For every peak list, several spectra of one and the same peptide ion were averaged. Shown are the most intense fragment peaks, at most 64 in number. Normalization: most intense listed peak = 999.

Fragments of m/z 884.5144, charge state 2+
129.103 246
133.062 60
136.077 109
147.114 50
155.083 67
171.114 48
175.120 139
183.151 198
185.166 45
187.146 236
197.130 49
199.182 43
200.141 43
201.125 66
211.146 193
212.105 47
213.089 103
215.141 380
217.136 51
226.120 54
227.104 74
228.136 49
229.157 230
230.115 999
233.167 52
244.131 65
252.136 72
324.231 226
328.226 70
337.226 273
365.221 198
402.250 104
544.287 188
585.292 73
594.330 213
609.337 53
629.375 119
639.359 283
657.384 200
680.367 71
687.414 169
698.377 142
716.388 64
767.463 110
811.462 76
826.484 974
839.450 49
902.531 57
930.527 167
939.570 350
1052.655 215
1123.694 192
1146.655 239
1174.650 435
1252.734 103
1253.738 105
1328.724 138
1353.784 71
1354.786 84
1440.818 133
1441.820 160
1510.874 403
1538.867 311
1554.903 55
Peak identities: 175.120 (y1) | 187.146 (a2) | 197.130 (b2-18) | 215.141 (b2) | 324.231 (internal-LLP) | 328.226 (b3) | 402.250 (y3) | 698.377 (b7-18) | 716.388 (b7) | 811.462 (b8-18) | 826.484 (y7) | 939.570 (y8) | 1052.655 (y9) | 1123.694 (y10) | 1252.734 (y11) | 1253.738 (y11 iso1) | 1353.784 (y12) | 1354.786 (y12 iso1) | 1440.818 (y13) | 1441.820 (y13 iso1)
Candidate peptides:
1) TIISTEALLPVLDQVR - 0.99
Modified residues: none | Chemical formula: C79H138N20O25 | Theoretical neutral mass: 1767.0142 Da | Explained intensity: 36% | Order not fixed by the main ion series: T1-I2, P10-D13, Q14-V15

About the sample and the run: Biological source: Escherichia coli. Ion dissociation was performed by HCD.